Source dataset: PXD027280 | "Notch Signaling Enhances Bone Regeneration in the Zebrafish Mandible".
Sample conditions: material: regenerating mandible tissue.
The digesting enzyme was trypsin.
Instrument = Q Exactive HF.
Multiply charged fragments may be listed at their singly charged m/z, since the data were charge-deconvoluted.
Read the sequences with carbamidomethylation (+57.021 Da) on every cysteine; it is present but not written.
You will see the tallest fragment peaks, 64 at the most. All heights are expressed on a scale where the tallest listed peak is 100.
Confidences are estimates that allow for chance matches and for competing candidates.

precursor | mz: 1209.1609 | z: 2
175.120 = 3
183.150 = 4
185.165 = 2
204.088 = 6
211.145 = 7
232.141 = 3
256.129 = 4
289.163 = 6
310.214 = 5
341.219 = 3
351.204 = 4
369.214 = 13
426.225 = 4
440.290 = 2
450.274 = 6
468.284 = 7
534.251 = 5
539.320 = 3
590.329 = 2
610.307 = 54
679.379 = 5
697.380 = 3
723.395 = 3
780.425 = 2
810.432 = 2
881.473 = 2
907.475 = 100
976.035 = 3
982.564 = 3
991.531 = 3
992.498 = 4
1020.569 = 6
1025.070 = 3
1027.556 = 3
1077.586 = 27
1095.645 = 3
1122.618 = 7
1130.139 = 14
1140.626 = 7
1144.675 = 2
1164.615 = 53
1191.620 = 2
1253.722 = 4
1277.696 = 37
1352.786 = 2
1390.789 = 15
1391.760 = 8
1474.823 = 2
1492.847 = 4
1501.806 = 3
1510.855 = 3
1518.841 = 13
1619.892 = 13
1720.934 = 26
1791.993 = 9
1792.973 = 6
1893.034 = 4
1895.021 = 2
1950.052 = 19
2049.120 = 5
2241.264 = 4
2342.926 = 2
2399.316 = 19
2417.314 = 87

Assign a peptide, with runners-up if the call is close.
#1 SAPLVGTATTQLISGLPSLPSHGGR, 99%

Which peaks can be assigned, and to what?
y9 (907.48), precursor (2417.31), y6 (610.31), y12 (1164.62), y13 (1277.70), y11 (1077.59), y17 (1720.93), y20 (1950.05), y14 (1390.79), y23^2 (1130.14), b4 (369.21), y15 (1518.84), y16 (1619.89), y18 (1791.99), b12 (1140.63), int PL (211.15), b5 (468.28), b12-H2O (1122.62), b5-H2O (450.27), y3 (289.16), y10 (1020.57), b8-H2O (679.38), int PLV (310.21), y21 (2049.12), b4-H2O (351.20), b13 (1253.72), int PL-CO (183.15), y23-H2O (2241.26), y19 (1893.03), y4 (426.23), b3 (256.13), b16-H2O (1492.85), y21^2 (1025.07), y1 (175.12), a4 (341.22), b11 (1027.56), y7 (723.40), b16 (1510.86), y2 (232.14), int PLVGTA (539.32), b8 (697.38), y15-NH3 (1501.81), b10-H2O (881.47), a5 (440.29), b9-H2O (780.43), y8 (810.43)

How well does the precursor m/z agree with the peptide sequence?
That is an error of -0.1 ppm, since the calculated m/z is 1209.1610.

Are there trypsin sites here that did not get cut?
It has none.

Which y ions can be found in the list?
y1, y2, y3, y4, y6, y7, y8, y9, y10, y11, y12, y13, y14, y15, y16, y17, y18, y19, y20, y21 and y23.